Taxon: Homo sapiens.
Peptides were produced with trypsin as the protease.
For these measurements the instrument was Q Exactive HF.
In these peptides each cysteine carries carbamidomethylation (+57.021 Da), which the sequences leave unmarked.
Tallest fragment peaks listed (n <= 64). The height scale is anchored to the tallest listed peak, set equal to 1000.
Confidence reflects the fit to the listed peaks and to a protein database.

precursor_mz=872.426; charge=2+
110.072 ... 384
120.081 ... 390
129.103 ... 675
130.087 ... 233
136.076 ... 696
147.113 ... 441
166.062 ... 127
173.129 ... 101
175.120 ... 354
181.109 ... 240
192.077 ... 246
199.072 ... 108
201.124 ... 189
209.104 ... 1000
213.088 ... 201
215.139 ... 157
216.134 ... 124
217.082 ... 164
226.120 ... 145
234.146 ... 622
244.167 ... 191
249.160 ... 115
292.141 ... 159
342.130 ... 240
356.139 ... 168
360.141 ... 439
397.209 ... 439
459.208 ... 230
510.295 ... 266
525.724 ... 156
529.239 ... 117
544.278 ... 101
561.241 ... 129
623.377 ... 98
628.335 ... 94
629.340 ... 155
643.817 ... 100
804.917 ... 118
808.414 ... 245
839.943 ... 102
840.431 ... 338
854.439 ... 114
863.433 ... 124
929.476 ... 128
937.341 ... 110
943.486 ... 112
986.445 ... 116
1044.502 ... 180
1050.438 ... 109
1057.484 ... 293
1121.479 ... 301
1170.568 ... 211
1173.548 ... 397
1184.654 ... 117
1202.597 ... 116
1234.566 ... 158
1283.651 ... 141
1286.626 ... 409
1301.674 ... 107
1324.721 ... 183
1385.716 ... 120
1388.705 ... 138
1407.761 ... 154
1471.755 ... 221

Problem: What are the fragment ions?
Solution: 147.113: y1, 234.146: y2, 397.209: y3, 510.295: y4, 623.377: y5, 1184.654: y10, 1388.705: y12, 209.104: b2, 356.139: b3, 937.341: b8, 1050.438: b9, 525.724: b9++, 1121.479: b10, 561.241: b10++, 1234.566: b11, 129.103: y1-H2O, 130.087: y1-NH3, 216.134: y2-H2O, 1324.721: y12-CH4SO, 1471.755: y13-CH4SO, 292.141: b3-CH4SO, 986.445: b9-CH4SO, 1057.484: b10-CH4SO, 1170.568: b11-CH4SO, 1283.651: b12-CH4SO, 181.109: a2, 840.431: prec-CH4SO++, 863.433: prec-H2O++, 110.072: Imm-H, 120.081: Imm-F, 136.076: Imm-Y

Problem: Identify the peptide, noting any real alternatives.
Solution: AHM[Oxidation]GM[Oxidation]FTELAILYSK
ID confidence: high, 99%
Competing matches: none

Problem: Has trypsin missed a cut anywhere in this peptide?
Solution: Missed cleavages: none.

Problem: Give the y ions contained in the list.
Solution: y1, y2, y3, y4, y5, y10 and y12.

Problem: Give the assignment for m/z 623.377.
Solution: The m/z 623.377 peak is y5, meaning the last 5 residues (ILYSK), charge 1+.

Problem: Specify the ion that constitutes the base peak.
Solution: What appears at m/z 209.104 is b2, namely the first 2 residues (AH), charge 1+.